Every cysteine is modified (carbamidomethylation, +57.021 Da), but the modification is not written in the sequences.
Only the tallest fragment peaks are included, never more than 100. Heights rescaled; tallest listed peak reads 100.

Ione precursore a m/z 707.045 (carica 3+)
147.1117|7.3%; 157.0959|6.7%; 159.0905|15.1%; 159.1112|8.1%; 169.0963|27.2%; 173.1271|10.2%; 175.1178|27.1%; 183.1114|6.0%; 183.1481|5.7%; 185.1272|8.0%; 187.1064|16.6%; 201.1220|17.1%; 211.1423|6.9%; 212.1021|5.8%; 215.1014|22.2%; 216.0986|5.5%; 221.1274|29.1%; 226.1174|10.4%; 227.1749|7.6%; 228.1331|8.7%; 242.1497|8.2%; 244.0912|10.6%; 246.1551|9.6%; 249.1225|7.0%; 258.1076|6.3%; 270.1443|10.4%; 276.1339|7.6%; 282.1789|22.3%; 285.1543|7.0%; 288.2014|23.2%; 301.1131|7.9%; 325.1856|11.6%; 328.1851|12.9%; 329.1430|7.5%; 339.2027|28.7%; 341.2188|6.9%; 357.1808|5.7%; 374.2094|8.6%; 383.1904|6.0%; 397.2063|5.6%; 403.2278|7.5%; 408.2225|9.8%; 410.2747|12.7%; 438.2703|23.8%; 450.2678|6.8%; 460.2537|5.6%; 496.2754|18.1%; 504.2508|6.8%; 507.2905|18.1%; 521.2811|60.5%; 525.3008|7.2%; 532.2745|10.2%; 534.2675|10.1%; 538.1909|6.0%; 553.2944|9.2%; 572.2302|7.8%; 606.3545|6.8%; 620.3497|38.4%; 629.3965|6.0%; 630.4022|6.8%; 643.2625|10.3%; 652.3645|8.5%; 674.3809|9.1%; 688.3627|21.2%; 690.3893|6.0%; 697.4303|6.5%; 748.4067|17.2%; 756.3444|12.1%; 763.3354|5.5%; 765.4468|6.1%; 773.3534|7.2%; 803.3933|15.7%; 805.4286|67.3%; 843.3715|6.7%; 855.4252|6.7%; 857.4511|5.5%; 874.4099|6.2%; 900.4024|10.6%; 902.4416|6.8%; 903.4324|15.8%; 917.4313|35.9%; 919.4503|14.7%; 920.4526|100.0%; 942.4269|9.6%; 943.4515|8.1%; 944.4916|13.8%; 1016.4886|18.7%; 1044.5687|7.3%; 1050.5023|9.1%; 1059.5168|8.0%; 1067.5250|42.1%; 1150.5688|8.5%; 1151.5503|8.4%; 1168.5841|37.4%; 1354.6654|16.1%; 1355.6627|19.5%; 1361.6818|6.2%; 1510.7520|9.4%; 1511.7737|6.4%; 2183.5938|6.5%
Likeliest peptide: VDIPALGVSVTFN(deam)GQVFQAR (confidence 0.99)
Calculated mass: 2118.1110 Da | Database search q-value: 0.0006 | From protein: Mucin-5B (MUC5B, Q9HC84) | Residues: 5188-5207
Annotation:
mz,ion
920.4526,y8
805.4286,y7
521.2811,y4
1067.5250,y9
620.3497,y5
1168.5841,y10
221.1274,int. TF-CO
339.2027,int. PALG
169.0963,int. PA
175.1178,y1
438.2703,int. PALGV
282.1789,int. IPA
215.1014,b2
1355.6627,y12 iso1
496.2754,b5
748.4067,y6
201.1220,int. VT
187.1064,a2
1354.6654,y12
903.4324,y8-NH3
944.4916,y18-NH3++
328.1851,b3
173.1271,int. VT-CO
534.2675,y9++
246.1551,y2
1510.7520,y14
1050.5023,y9-NH3
228.1331,int. QV
374.2094,y3
1150.5688,y10-H2O
1151.5503,y10-NH3
242.1497,int. ALG
185.1272,int. AL
301.1131,int. N(deam)GQ
276.1339,int. FQ
525.3008,int. PALGVS
249.1225,int. TF
285.1543,int. GQV
211.1423,int. IP
341.2188,int. ALGV
504.2508,y4-NH3
157.0959,int. GV
765.4468,b8
183.1114,int. VT-H2O
183.1481,int. IP-CO
397.2063,int. DIPA

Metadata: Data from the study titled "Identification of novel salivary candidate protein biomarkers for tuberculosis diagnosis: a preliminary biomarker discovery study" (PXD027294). Species: Homo sapiens. Enzyme used for proteolysis: trypsin. How were the spectra acquired? On Q Exactive, using HCD.